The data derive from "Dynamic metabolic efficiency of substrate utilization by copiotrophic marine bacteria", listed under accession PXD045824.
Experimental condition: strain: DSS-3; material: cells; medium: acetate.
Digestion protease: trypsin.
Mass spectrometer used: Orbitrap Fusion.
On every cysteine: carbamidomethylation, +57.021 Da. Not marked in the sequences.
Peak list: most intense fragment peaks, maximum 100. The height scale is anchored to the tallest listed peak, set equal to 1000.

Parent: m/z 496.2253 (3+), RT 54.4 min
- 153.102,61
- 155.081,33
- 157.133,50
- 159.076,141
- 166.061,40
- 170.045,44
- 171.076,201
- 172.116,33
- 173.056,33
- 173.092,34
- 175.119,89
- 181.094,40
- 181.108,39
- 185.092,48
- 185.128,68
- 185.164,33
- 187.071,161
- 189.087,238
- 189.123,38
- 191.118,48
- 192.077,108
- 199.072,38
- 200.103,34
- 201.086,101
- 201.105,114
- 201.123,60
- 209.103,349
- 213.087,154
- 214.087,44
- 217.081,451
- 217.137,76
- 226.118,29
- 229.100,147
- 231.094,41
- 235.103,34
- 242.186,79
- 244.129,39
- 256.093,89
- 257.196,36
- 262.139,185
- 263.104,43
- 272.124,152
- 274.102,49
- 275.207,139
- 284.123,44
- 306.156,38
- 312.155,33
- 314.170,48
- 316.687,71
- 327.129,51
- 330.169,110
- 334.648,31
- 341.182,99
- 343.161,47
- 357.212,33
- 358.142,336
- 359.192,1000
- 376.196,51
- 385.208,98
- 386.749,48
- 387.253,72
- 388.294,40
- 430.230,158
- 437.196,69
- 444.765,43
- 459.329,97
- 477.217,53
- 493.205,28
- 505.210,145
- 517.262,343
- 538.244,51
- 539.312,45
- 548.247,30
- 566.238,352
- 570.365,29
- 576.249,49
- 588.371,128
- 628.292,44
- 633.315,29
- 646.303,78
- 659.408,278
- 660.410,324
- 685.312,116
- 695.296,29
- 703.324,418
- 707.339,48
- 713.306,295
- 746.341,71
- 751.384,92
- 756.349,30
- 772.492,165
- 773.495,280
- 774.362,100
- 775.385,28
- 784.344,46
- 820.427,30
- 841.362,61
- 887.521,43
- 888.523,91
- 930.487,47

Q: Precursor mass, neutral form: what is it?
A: From (m/z − 1.00728) × 3 we get 1485.654 Da.

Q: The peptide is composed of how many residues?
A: Residue count: 14.

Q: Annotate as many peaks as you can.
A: y2 +DK (262.139) | y3 +P (359.192) | y4 +A (430.230) | y5 +S (517.262) | y6 +E (646.303) | y7 +G (703.324) | y8 +A (774.362) | b2 +AH (209.103) | b3 +P (306.156) | b4 +M (437.196) | b5 +E (566.238) | b6 +F (713.306) | b7 +A (784.344) | b8 +G (841.362) | y2-H2O (244.129) | y3-H2O (341.182) | y6-H2O (628.292) | y7-H2O (685.312) | y7-H2O++ (343.161) | y8-H2O (756.349) | b6-H2O (695.296) | a2 (181.108) | a5 (538.244) | GES-H2O internal (256.093) | GES internal (274.102) | APD internal (284.123) | PME internal (358.142) | PMEF internal (505.210) | PMEFA internal (576.249)

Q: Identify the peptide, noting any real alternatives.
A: AHPMEFAGESAPDK - confident
Looks chimeric with: TDLAEALKK (2+, m/z 494.79): b2 (217.081) | y2 (275.207) | y3 (388.294) | y4 (459.329) | y5 (588.371) | y6 (659.408) | y7 (772.492) | y8 (887.521)